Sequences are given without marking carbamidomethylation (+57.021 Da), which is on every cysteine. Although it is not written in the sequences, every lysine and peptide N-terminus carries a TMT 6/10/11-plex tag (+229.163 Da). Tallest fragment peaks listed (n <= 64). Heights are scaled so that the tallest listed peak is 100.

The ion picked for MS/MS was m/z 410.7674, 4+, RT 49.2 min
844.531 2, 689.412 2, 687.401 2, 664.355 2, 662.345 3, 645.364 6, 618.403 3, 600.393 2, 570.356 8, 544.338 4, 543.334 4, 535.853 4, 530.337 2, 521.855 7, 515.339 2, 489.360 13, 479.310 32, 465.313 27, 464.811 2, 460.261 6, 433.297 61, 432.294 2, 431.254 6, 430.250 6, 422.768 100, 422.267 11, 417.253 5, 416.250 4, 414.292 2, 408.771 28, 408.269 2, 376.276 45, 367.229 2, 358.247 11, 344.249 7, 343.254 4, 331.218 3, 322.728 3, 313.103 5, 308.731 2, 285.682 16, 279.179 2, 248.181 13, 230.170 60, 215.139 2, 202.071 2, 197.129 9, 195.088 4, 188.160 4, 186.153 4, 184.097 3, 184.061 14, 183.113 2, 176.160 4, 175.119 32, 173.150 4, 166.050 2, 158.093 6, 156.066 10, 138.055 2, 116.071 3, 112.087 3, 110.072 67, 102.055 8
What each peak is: 102.06 (immonium E) | 110.07 (immonium H) | 195.09 (int. HG) | 230.17 (intact tag) | 285.68 (y3++) | 322.73 (b2++) | 358.25 (b3++) | 376.28 (y1) | 422.27 (b8+++) | 422.77 (b4++) | 433.30 (y2) | 479.31 (b5++) | 535.85 (b6++) | 570.36 (y3) | 844.53 (b4)
Suggested sequence: GKAELIHGK
Chance of being right: 0.99
Runners-up: none
Modified residues: only the fixed ones; Molecular formula: C66[13C]12H133N16[15N]3O18; Error: +0.9 ppm; Share of listed intensity explained: 60%; Bond coverage: 7 of 8; Stretches of unproven order: G1-K2

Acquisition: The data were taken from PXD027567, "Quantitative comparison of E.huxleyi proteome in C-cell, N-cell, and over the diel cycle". Taxon: Emiliania huxleyi. The digesting enzyme was trypsin. Fragmentation by HCD; spectra measured on Q Exactive HF.